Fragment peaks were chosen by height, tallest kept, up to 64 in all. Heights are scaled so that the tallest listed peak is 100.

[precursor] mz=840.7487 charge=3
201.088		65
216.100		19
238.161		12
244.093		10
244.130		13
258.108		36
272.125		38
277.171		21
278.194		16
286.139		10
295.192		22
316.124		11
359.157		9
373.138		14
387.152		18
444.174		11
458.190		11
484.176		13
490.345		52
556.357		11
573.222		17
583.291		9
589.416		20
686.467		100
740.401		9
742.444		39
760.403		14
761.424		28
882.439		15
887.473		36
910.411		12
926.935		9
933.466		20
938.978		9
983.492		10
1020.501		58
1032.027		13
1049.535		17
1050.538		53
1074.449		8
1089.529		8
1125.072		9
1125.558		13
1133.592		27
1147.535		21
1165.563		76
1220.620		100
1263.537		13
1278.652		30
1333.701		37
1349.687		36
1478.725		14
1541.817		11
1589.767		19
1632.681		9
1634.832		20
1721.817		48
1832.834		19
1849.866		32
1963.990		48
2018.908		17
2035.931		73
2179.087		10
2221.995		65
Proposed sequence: DGVADVSIEDSVISLSGDHC[Carbamidomethyl]IIGR[Label:13C(6)] - 0.99
Modified residues: carbamidomethylation on C20 and a heavy SILAC label on R24
Molecular formula: C98[13C]6H172N30O40S
Calculated monoisotopic mass: 2519.2269 Da
Bond coverage: 14 of 23
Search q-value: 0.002
Organism: Homo sapiens
Measured neutral mass: 2519.224 Da
Order not shown by the fragments: D1-V3, A4-D5, S11-V12, G17-D18, H19-I22, G23-R24
Peak annotations: 238.161 [y2 +GR[Label:13C(6)]]; 761.424 [y6]; 933.466 [y8 +GD]; 1020.501 [y9 +S]; 1133.592 [y10 +L]; 1220.620 [y11 +S]; 1333.701 [y12 +I]; 760.403 [y14^2 +SV]; 1634.832 [y15 +D]; 882.439 [y16^2 +E]; 938.978 [y17^2 +I]; 1963.990 [y18 +S]; 1032.027 [y19^2 +V]; 1125.072 [y21^2 +AD]; 272.125 [b3 +DGV]; 458.190 [b5 +AD]; 244.130 [a3]; 286.139 [VAD internal]

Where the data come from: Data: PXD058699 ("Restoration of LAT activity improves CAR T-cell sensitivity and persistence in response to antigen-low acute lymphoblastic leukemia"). Sample source (organism): Homo sapiens. Digestion enzyme: trypsin. Data were collected on Q Exactive HF-X. Peaks come from MaxQuant's processed lists, in which most multiply charged fragments are given as 1+.